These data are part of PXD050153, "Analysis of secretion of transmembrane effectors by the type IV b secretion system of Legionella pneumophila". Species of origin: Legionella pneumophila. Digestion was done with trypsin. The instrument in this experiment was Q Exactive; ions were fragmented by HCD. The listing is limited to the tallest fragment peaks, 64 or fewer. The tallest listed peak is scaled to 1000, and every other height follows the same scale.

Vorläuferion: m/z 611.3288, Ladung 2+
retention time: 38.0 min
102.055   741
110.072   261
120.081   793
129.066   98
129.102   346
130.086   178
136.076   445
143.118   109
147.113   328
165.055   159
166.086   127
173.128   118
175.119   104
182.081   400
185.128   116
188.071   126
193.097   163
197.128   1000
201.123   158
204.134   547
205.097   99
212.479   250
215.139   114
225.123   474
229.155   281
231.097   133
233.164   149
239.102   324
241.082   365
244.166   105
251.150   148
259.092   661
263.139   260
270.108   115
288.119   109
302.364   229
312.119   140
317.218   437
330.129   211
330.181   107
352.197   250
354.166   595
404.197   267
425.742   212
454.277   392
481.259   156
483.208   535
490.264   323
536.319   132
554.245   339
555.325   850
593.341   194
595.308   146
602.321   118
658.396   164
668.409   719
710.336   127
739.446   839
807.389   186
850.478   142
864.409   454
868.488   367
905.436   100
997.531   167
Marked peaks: 102.055 imm E, 110.072 imm H, 129.102 y1-H2O+, 130.086 y1-NH3+, 147.113 y1+, 185.128 int. AL, 197.128 a2+, 204.134 y2+, 215.139 int. LT, 225.123 b2+, 231.097 int. EE-CO, 241.082 int. EE-H2O, 251.150 int. HL, 259.092 int. EE, 312.119 int. EEA-H2O, 317.218 y3+, 330.129 int. EEA, 352.197 int. LTH, 354.166 b3+, 425.742 y8-H2O++, 454.277 y4+, 483.208 b4+, 490.264 y9-H2O++, 554.245 b5+, 555.325 y5+, 602.321 precursor-H2O++, 668.409 y6+, 739.446 y7+, 850.478 y8-H2O+, 868.488 y8+, 905.436 b8+, 997.531 y9+
Peptide: [Gln->pyro-Glu]-QIEEALTHLGK [confident, 99%]
Modifications: cyclisation to pyroglutamate on the N-terminus
Calculated mass: 1220.6401 Da
Bond coverage: 9 of 10
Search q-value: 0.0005